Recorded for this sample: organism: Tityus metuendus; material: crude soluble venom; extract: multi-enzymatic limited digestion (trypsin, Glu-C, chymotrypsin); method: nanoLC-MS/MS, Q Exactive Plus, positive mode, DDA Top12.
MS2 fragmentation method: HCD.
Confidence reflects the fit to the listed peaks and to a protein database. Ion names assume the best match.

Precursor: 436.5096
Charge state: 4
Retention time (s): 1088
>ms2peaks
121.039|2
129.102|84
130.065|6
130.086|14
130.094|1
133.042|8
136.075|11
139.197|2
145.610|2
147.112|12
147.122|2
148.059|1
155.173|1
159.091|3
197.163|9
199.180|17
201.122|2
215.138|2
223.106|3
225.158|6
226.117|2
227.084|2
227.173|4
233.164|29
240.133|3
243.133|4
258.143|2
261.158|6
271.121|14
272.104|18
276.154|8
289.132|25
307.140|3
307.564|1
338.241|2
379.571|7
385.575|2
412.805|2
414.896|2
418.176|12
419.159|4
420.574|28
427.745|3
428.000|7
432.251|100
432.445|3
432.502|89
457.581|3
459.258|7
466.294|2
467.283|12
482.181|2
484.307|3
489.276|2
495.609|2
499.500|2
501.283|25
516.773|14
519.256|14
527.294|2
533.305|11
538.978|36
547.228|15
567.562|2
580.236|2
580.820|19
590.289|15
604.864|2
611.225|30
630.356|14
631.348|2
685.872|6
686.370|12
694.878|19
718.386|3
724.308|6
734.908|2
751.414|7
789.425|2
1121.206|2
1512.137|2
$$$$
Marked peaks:
147.11: y1+ +K
276.15: y2+ +E
519.26: y4+ +GW
590.29: y5+ +A
718.39: y6+ +K
240.13: y6+++
789.43: y7+ +A
459.26: y8++ +K
516.77: y9++ +D
580.82: y10++ +K
630.36: y11++ +V
420.57: y11+++
694.88: y12++ +E
751.41: y13++ +I
501.28: y13+++
538.98: y14+++ +L
484.31: b4+
129.10: y1-H2O+
130.09: y1-NH3+
258.14: y2-H2O+
223.11: y3-NH3++
685.87: y12-H2O++
686.37: y12-NH3++
225.16: b2-NH3+
338.24: b3-NH3+
466.29: b4-H2O+
467.28: b4-NH3+
432.25: parent-NH3++++
199.18: int LI-CO
215.14: int IE-CO
227.17: int LI
243.13: int IE
159.09: imm W
432.50: parent-NH3++++ isotope
Best candidate: KLIEVKDKAKAGWEK
Reliability: very strong, 99%
Close rivals: none found
PTMs: none | Explained intensity: 68% | Bond coverage: 13 of 14 | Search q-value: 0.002